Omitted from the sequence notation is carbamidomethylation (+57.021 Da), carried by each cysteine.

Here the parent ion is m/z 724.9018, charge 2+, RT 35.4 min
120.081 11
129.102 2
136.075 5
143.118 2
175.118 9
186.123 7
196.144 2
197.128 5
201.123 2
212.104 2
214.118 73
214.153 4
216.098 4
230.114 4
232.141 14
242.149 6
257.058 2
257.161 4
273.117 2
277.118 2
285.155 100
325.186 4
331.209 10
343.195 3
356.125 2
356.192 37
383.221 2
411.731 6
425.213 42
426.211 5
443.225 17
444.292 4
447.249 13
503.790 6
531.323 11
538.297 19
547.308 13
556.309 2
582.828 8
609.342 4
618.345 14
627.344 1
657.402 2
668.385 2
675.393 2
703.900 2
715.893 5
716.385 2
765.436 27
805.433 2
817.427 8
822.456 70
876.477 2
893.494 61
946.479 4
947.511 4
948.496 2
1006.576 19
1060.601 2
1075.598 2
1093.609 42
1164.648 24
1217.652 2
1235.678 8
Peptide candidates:
- (carb)-GLAASLAGPHSIVGR (prob. 99%)
Mods: carbamylation on the N-terminus
Molecular formula: C62H105N21O19
Monoisotopic mass: 1447.7896 Da
Share of listed intensity explained: 89%
Backbone bonds with an ion: 13 of 14
Protein: Extracellular superoxide dismutase [Cu-Zn] (SOD3, P08294)
Fragment matches: 175.118 is y1, 186.123 is a2, 201.123 is internal SL, 212.104 is internal AAS-H2O, 214.118 is b2, 230.114 is internal AAS, 232.141 is y2, 242.149 is internal LAG, 257.161 is a3, 285.155 is b3, 331.209 is y3, 343.195 is internal LAAS, 356.192 is b4, 383.221 is y7^2+, 411.731 is y8^2+, 425.213 is b5-H2O, 443.225 is b5, 444.292 is y4, 447.249 is y9^2+, 503.790 is y10^2+, 531.323 is y5, 538.297 is b6-H2O, 547.308 is y11^2+, 556.309 is b6, 582.828 is y12^2+, 618.345 is y13^2+, 627.344 is b7, 668.385 is y6, 715.893 is p-H2O^2+, 716.385 is p-NH3^2+, 765.436 is y7, 805.433 is y8-NH3, 822.456 is y8, 893.494 is y9, 1006.576 is y10, 1075.598 is y11-H2O, 1093.609 is y11, 1164.648 is y12, 1217.652 is b13, 1235.678 is y13

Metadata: The sample is from Homo sapiens. Sample conditions: material: urine; clinical group: healthy; extract: protein fraction (ultrafiltration retentate, digested); fraction: fraction 3-5; method: LC-MS/MS, Q Exactive. Fragmentation = HCD.